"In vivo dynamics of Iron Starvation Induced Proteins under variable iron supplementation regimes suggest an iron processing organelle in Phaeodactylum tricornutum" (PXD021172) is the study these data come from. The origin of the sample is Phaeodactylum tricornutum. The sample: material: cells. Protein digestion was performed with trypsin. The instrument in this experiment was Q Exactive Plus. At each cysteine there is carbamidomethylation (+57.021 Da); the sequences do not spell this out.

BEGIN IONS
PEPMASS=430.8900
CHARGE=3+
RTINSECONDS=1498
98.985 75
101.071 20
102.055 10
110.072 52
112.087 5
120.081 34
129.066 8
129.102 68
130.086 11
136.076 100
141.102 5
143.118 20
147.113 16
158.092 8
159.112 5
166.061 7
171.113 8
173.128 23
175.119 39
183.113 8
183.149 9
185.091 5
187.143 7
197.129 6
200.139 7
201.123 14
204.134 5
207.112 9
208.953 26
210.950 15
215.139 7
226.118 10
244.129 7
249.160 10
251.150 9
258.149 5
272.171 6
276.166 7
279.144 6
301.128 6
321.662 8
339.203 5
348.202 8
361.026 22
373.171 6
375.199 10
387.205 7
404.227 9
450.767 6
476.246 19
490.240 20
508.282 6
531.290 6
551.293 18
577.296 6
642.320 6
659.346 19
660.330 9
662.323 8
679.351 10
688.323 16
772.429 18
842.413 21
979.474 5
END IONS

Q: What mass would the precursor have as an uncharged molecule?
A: The neutral mass is 1289.648 Da, from (m/z − 1.00728) × 3.

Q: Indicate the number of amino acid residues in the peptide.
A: It has 10 residues.

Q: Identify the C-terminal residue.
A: Residue: arginine (R).

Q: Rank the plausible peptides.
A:
  TPIHYQFQTR | 99%

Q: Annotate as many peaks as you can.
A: 175.119: y1, 276.166: y2, 404.227: y3, 551.293: y4, 679.351: y5, 842.413: y6, 979.474: y7, 490.240: y7++, 158.092: y1-NH3, 662.323: y5-NH3, 171.113: a2, 348.202: internal-PIH, 101.071: Imm-Q, 110.072: Imm-H, 112.087: Imm-R-NH3, 120.081: Imm-F, 136.076: Imm-Y

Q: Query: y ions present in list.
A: y1, y2, y3, y4, y5, y6 and y7.

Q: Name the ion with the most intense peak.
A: The ion observed at m/z 136.076 is Imm-Y. It represents the immonium ion of tyrosine.